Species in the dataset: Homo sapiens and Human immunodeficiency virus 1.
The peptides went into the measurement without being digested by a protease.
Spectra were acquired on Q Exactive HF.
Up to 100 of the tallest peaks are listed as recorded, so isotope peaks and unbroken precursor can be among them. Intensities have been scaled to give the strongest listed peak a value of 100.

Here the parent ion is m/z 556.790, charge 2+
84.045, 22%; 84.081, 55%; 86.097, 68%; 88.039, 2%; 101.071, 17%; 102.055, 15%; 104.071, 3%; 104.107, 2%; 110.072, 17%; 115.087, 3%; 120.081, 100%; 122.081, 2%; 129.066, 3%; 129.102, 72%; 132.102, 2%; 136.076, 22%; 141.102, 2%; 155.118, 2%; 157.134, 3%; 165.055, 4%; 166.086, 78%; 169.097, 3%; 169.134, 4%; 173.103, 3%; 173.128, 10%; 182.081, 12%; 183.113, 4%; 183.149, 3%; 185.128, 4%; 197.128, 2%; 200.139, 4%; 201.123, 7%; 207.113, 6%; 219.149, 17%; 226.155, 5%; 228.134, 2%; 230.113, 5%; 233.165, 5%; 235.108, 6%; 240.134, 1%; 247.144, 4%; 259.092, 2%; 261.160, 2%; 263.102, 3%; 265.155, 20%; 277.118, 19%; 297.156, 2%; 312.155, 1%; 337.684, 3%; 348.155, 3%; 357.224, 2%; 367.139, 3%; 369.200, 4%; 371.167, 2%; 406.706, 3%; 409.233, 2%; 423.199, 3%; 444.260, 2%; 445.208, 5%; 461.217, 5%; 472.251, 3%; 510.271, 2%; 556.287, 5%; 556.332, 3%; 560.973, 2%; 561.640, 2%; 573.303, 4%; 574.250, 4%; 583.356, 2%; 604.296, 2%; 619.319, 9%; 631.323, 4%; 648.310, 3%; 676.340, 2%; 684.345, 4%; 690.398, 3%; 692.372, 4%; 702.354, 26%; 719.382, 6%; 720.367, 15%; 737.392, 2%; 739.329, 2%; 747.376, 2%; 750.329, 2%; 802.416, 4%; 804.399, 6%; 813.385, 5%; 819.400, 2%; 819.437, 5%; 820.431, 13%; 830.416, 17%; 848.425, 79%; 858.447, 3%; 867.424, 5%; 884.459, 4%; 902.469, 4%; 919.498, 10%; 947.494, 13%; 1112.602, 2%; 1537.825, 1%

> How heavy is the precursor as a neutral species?
1111.565 Da = 2 × (m/z − 1.00728).

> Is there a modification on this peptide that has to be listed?
No, there is none to report.

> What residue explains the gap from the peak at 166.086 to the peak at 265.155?
The gap comes to 99.069. The residue that fits is valine (V), residue mass 99.068.

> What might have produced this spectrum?
TVRDFTQVF, probability 99%

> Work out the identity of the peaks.
166.09 y1, 265.16 y2, 201.12 b2, 357.22 b3, 472.25 b4, 619.32 b5, 720.37 b6, 848.43 b7, 947.49 b8, 247.14 y2-18, 739.33 y6-17, 183.11 b2-18, 702.35 b6-18, 830.42 b7-18, 173.13 a2, 692.37 a6, 820.43 a7, 919.50 a8, 200.14 internal-QV-28, 228.13 internal-QV, 230.11 internal-TQ, 235.11 internal-DF-28, 263.10 internal-DF, 84.05 imm Q-17, 88.04 imm D, 101.07 imm Q, 120.08 imm F

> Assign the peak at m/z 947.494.
The identity of the m/z 947.494 peak is b8: the first 8 residues (TVRDFTQV), charge 1+.

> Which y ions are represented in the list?
y1 and y2.

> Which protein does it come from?
Pre-mRNA-splicing factor SYF1 (XAB2, Q9HCS7, Homo sapiens), residues 288 to 296.

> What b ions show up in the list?
b2, b3, b4, b5, b6, b7 and b8.